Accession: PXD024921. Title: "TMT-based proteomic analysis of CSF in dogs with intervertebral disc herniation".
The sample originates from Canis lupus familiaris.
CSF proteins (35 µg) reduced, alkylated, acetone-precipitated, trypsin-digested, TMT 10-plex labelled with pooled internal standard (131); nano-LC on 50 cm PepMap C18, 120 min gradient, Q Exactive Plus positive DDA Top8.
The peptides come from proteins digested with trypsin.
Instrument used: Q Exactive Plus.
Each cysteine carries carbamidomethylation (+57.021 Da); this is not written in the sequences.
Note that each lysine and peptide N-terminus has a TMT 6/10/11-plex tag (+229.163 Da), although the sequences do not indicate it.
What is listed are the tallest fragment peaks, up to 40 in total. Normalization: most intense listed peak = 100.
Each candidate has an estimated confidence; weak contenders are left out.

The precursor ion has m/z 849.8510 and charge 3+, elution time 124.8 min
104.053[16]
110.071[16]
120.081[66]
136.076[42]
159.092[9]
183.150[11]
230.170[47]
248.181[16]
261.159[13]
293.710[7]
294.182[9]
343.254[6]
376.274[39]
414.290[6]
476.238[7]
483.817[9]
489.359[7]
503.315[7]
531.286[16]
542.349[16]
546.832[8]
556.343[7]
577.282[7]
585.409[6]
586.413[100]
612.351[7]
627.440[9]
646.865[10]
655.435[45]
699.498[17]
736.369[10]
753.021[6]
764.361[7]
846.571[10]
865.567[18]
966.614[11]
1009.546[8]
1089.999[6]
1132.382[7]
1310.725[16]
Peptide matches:
* IAQLPLTGSMSIIFFLPLK (99%)
Chemical formula: C117[13C]8H205N23[15N]2O28S; Theoretical neutral mass: 2546.5316 Da; Intensity explained: 66%; Backbone bonds with an ion: 11 of 18; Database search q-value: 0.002; Source protein: Serpin family F member 1 (SERPINF1, A0A8C0PWC9); Protein positions: 263-281; Measured neutral mass: 2546.531 Da
Identified fragments:
m/z 104.053: Imm-M
m/z 120.081: Imm-F
m/z 230.170: whole tag
m/z 261.159: internal-IF
m/z 293.710: y3^2
m/z 343.254: b1
m/z 376.274: y1
m/z 414.290: b2
m/z 489.359: y2
m/z 542.349: b3
m/z 586.413: y3
m/z 627.440: a4
m/z 655.435: b4
m/z 699.498: y4
m/z 846.571: y5
m/z 865.567: b6
m/z 966.614: b7
m/z 1310.725: b11-H2O